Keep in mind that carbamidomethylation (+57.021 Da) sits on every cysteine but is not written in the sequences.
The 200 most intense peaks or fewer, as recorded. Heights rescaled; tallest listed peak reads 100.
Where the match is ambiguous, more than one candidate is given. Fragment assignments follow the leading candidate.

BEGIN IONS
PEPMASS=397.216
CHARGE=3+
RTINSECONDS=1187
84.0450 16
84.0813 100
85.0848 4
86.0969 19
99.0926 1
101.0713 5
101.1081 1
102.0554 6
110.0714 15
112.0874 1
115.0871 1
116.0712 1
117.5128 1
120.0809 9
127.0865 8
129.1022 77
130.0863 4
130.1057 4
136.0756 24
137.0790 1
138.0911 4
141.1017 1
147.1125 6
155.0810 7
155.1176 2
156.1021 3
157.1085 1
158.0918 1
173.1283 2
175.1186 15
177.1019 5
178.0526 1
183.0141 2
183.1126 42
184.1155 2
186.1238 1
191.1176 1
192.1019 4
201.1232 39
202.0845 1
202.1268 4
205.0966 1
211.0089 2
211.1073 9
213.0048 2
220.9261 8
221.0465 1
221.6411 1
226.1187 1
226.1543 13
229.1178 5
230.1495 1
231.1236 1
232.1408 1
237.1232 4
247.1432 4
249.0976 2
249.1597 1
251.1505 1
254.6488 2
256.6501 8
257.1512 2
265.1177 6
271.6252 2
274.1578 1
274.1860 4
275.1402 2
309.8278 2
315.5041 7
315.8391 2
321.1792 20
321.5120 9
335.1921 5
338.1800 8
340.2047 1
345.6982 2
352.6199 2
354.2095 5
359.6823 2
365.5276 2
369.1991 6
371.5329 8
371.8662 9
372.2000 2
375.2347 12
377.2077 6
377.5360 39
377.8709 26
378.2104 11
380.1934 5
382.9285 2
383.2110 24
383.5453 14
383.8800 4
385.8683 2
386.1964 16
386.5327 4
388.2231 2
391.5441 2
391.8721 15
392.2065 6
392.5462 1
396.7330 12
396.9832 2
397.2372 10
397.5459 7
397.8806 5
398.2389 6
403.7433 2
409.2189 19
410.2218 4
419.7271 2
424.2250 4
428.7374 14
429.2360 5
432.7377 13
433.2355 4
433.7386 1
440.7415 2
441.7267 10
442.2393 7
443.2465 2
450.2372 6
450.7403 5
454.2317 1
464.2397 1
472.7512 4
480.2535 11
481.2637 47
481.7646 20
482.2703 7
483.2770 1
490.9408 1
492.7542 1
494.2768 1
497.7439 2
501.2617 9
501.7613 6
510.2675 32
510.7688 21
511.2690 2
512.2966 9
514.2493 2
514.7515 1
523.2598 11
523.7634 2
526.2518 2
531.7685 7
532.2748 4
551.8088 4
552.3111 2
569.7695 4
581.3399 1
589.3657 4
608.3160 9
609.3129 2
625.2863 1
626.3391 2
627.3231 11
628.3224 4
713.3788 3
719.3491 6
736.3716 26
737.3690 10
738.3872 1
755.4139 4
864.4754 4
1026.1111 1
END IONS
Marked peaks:
175.1186: y1 +R
338.1800: y2 +Y
409.2189: y3 +A
480.2535: y4 +A
608.3160: y5 +Q
736.3716: y6 +Q
864.4754: y7 +K
432.7377: y7²⁺
481.2637: y8²⁺ +P
321.1792: y8³⁺
229.1178: b2 +EV
157.1085: y1-H2O
158.0918: y1-NH3
719.3491: y6-NH3
424.2250: y7-NH3²⁺
472.7512: y8-NH3²⁺
211.1073: b2-H2O
102.0554: a1
201.1232: a2
482.2703: PKQQ internal
84.0450: imm. E-H2O
84.0813: imm. K-NH3
101.0713: imm. Q
101.1081: imm. K
112.0874: imm. R-NH3
136.0756: imm. Y
85.0848: imm. K-NH3 M+1
137.0790: imm. Y M+1
202.1268: a2 M+1
321.5120: y8³⁺ M+1
410.2218: y3 M+1
433.2355: y7²⁺ M+1
433.7386: y7²⁺ M+2
481.7646: y8²⁺ M+1
483.2770: PKQQ internal M+1
737.3690: y6 M+1
Likeliest peptide: EVPKQQAAYR
P(correct): 99%
Not ruled out: none close
PTMs: none
Molecular formula: C52H84N16O16
Calculated monoisotopic mass: 1188.6251 Da
Backbone bonds with an ion: 8 of 9

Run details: Species: Homo sapiens. Sample conditions: strain: HEK293T; material: cells; genotype: FLAG-KAP1 overexpression. The digestion used trypsin. Fragmentation: HCD; instrument: Q Exactive.